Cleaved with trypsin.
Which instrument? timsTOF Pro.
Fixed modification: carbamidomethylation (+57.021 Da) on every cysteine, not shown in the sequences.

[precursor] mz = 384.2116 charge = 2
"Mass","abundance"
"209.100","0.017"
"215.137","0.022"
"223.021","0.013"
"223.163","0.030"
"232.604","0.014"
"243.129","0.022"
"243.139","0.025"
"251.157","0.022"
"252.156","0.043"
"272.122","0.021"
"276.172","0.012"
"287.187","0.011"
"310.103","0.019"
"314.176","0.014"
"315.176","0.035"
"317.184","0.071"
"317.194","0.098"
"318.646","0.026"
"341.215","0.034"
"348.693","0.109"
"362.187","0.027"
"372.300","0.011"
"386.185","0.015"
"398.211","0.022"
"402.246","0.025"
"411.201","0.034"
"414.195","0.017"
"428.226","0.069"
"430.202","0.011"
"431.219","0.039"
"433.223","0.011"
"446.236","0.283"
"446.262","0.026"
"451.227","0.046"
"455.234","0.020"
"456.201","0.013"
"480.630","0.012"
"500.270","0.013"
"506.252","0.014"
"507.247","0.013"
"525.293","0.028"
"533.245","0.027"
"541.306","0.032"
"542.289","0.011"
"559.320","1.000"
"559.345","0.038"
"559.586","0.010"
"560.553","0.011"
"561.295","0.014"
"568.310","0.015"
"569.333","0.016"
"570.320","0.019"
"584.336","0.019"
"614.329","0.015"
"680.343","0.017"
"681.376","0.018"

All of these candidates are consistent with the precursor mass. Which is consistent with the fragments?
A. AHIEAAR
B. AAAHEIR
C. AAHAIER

Best fit: A

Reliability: 0.99
Ions assigned: 272.122 EAA internal; 317.194 y3; 348.693 y6^2+; 428.226 y4-H2O; 433.223 b4-H2O; 446.236 y4; 451.227 b4; 541.306 y5-H2O; 542.289 y5-NH3; 559.320 y5